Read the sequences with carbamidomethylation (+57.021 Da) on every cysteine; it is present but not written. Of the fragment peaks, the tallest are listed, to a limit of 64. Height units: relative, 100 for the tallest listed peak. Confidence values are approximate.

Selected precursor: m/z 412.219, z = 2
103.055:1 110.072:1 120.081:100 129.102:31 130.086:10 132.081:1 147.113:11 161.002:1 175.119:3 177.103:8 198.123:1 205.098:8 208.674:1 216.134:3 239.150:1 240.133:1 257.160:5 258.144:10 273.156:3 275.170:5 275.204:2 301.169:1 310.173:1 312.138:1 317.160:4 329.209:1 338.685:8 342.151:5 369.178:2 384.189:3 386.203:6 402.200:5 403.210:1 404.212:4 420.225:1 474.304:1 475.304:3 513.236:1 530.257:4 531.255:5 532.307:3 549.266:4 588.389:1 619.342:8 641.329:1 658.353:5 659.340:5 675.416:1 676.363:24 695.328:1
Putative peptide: FGSKEQK
Confidence: 99%
Alternative assignments: none
Molecular formula: C36H58N10O12
Monoisotopic mass: 822.4236 Da
Intensity explained: 86%
Bond coverage: 6 of 6
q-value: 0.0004
Measured neutral mass: 822.423 Da
Order taken from the database: none
Annotation: {"147.113": "y1", "275.170": "y2", "404.212": "y3", "532.307": "y4", "619.342": "y5", "310.173": "y5²⁺", "676.363": "y6", "338.685": "y6²⁺", "205.098": "b2", "420.225": "b4", "549.266": "b5", "129.102": "y1-H2O", "130.086": "y1-NH3", "257.160": "y2-H2O", "258.144": "y2-NH3", "386.203": "y3-H2O", "301.169": "y5-H2O²⁺", "658.353": "y6-H2O", "659.340": "y6-NH3", "531.255": "b5-H2O", "177.103": "a2", "403.210": "parent-H2O²⁺", "198.123": "internal SK-H2O", "216.134": "internal SK", "273.156": "internal GSK", "402.200": "internal GSKE", "120.081": "F immonium"}

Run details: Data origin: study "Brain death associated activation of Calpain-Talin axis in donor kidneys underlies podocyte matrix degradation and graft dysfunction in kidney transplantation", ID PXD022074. Sample origin: Homo sapiens. Conditions of this sample: run type: fraction series; material: kidney cortex biopsy, pooled; fraction: gel slice 16. Proteins were subjected to digestion with trypsin. MS/MS acquired on Q Exactive HF.